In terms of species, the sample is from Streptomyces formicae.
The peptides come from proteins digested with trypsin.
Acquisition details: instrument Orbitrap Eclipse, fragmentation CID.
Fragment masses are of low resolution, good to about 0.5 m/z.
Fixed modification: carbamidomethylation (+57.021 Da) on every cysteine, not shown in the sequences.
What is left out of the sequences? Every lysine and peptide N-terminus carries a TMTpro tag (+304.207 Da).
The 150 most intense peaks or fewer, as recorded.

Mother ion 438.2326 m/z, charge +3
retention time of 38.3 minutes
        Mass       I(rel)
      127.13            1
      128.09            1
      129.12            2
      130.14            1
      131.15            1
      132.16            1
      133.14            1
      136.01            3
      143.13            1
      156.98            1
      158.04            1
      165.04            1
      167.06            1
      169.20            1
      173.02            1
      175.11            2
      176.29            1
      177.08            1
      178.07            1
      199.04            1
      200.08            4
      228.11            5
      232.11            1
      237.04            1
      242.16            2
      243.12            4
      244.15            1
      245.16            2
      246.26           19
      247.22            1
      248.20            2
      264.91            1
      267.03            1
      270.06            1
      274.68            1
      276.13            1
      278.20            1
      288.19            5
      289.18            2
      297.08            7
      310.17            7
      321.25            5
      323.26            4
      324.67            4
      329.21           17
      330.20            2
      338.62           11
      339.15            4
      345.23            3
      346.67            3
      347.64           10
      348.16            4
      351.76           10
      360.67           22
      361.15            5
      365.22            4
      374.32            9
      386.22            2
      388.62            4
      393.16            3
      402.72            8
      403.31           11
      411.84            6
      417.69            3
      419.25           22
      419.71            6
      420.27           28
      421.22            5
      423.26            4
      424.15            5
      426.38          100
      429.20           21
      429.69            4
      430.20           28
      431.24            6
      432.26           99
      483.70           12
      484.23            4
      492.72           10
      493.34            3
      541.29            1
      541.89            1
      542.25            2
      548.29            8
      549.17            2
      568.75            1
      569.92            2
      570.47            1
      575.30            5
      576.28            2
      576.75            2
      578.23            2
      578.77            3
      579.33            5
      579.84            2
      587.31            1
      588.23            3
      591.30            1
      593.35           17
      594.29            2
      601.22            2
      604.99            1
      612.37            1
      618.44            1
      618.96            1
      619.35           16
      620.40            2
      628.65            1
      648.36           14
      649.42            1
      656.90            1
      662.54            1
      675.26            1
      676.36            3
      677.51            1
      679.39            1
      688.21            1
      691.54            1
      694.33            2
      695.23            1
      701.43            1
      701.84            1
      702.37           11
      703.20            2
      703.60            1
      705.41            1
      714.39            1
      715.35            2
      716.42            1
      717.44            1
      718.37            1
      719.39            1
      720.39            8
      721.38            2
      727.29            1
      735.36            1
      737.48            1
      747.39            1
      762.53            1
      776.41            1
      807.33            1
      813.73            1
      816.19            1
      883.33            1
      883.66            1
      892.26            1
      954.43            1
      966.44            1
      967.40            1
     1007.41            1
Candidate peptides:
1) DAGATYTPGR (0.99)
Calculated mass: 1311.6744 Da; Intensity explained: 52%; Source protein: ThiJ/PfpI family protein (KY5_0869, A0A291Q318); Organism: Streptomyces formicae; Order taken from the database: P8-G9
Fragment ions: 175.11 [y1] | 329.21 [y3] | 430.20 [y4] | 593.35 [y5] | 297.08 [y5++] | 694.33 [y6] | 347.64 [y6++] | 411.84 [y8++] | 420.27 [b1] | 246.26 [b2++] | 548.29 [b3] | 619.35 [b4] | 720.39 [b5] | 360.67 [b5++] | 492.72 [b7++] | 575.30 [y5-H2O] | 676.36 [y6-H2O] | 338.62 [y6-H2O++] | 374.32 [y7-H2O++] | 702.37 [b5-H2O] | 351.76 [b5-H2O++] | 483.70 [b7-H2O++] | 432.26 [prec-H2O+++] | 136.01 [Imm-Y] | 421.22 [b1 isotope] | 431.24 [y4 isotope] | 549.17 [b3 isotope] | 576.28 [y5-H2O isotope] | 594.29 [y5 isotope] | 620.40 [b4 isotope] | 677.51 [y6-H2O isotope] | 695.23 [y6 isotope] | 703.20 [b5-H2O isotope] | 721.38 [b5 isotope]